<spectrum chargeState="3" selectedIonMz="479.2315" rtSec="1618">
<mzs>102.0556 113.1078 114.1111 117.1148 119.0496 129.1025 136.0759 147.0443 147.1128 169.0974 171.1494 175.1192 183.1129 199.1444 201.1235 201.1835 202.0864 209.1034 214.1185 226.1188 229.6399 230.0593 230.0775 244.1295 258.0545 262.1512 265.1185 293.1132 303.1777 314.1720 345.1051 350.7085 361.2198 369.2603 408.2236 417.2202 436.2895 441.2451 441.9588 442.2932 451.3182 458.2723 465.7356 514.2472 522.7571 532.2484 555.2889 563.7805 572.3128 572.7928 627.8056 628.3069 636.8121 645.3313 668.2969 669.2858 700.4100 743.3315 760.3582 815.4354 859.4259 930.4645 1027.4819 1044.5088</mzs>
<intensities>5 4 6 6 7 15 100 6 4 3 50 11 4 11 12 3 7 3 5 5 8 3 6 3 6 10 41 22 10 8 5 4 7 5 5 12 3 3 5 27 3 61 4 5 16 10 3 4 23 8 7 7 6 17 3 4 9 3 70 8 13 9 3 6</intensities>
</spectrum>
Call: YEVNDDKNPVSR (0.99)
Precursor mass error: -0.9 ppm
Explained intensity: 53%
Explained peaks: y1 (175.1192), y2 (262.1512), y3 (361.2198), y4 (458.2723), y4 2+ (229.6399), y5 (572.3128), y6 (700.4100), y6 2+ (350.7085), y7 (815.4354), y7 2+ (408.2236), y8 (930.4645), y8 2+ (465.7356), y9 (1044.5088), y9 2+ (522.7571), y11 2+ (636.8121), b2 (293.1132), y4-NH3 (441.2451), y5-NH3 (555.2889), y9-NH3 (1027.4819), y9-NH3 2+ (514.2472), y10-NH3 2+ (563.7805), y11-H2O 2+ (627.8056), a2 (265.1185), internal VN (214.1185), internal ND (230.0775), internal DK (244.1295), internal NDD (345.1051), Imm-E (102.0556), Imm-Y (136.0759), y11-H2O 2+ iso1 (628.3069)

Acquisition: Sample organism: Homo sapiens. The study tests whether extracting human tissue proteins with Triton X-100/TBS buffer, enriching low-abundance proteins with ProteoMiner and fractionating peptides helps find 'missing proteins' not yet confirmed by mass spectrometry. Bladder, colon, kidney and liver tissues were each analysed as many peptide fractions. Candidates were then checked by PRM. The sample: material: kidney tissue; method: LC-MS/MS, Q Exactive HF. Fragmentation mode: HCD.